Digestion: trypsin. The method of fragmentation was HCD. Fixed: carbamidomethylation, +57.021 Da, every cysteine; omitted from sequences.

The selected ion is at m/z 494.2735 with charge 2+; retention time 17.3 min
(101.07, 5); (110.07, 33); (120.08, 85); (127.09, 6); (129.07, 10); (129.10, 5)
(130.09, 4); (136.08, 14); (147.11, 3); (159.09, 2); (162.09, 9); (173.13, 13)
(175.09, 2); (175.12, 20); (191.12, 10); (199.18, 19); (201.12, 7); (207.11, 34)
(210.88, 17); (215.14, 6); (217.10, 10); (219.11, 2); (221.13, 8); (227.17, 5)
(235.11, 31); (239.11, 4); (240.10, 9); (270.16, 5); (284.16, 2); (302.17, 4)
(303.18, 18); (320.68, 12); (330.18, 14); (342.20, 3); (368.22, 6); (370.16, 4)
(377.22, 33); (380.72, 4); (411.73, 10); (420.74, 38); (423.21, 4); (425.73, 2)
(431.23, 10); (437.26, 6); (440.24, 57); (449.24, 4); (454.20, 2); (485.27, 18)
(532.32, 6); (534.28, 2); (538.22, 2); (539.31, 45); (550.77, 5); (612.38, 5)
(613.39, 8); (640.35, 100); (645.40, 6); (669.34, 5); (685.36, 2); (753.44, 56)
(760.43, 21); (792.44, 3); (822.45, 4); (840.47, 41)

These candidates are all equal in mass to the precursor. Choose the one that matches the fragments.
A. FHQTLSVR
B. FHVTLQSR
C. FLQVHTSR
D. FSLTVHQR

D - FSLTVHQR. Series b and y, matched ions: 3 for A, 3 for B, 3 for C and 14 for D.

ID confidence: 99%
Assignments: 640.35 [y5] | 120.08 [Imm-F] | 440.24 [y3] | 753.44 [y6] | 539.31 [y4] | 840.47 [y7] | 420.74 [y7(2+)] | 207.11 [a2] | 110.07 [Imm-H] | 377.22 [y6(2+)] | 235.11 [b2] | 175.12 [y1] | 485.27 [parent-H2O(2+)] | 303.18 [y2] | 330.18 [b3-H2O] | 173.13 [internal-SL-CO] | 320.68 [y5(2+)] | 431.23 [b4-H2O] | 411.73 [y7-H2O(2+)] | 217.10 [b2-H2O] | 201.12 [internal-SL] | 215.14 [internal-LT] | 368.22 [y6-H2O(2+)] | 270.16 [y4(2+)] | 101.07 [Imm-Q] | 822.45 [y7-H2O] | 449.24 [b4] | 302.17 [internal-SLT] | 423.21 [y3-NH3] | 685.36 [b6] | 284.16 [internal-SLT-H2O]